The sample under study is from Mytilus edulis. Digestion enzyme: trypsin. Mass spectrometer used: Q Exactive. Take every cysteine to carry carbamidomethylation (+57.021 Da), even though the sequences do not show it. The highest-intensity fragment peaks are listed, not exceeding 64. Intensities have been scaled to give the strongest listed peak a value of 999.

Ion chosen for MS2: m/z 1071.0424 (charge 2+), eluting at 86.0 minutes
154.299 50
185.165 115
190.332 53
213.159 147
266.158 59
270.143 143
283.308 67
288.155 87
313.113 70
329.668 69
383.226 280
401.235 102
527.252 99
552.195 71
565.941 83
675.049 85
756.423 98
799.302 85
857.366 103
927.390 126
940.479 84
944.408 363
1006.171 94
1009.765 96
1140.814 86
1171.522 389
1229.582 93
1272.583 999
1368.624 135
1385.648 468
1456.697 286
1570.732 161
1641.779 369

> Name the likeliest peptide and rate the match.
LVTSVANAITNLSSNEENHK (prob. 99%)

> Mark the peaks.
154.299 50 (unassigned)
185.165 115 (a2)
190.332 53 (unassigned)
213.159 147 (b2)
266.158 59 (y2-H2O)
270.143 143 (internal VTS-H2O)
283.308 67 (unassigned)
288.155 87 (internal VTS)
313.113 70 (unassigned)
329.668 69 (unassigned)
383.226 280 (b4-H2O)
401.235 102 (b4)
527.252 99 (y4)
552.195 71 (unassigned)
565.941 83 (unassigned)
675.049 85 (unassigned)
756.423 98 (b8)
799.302 85 (unassigned)
857.366 103 (y7)
927.390 126 (y8-NH3)
940.479 84 (unassigned)
944.408 363 (y8)
1006.171 94 (unassigned)
1009.765 96 (unassigned)
1140.814 86 (unassigned)
1171.522 389 (y10)
1229.582 93 (unassigned)
1272.583 999 (y11)
1368.624 135 (y12-NH3)
1385.648 468 (y12)
1456.697 286 (y13)
1570.732 161 (y14)
1641.779 369 (y15)

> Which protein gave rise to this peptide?
Armadillo repeat-containing domain-containing protein (MEDL_34993, A0A8S3SIK3), residues 299 to 318 (shared; other genes: 1).

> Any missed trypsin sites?
The peptide contains none.

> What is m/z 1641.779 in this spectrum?
m/z 1641.779 is identified as y15, representing the last 15 residues (ANAITNLSSNEENHK), charge 1+.

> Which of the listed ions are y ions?
y4, y7, y8, y10, y11, y12, y13, y14 and y15.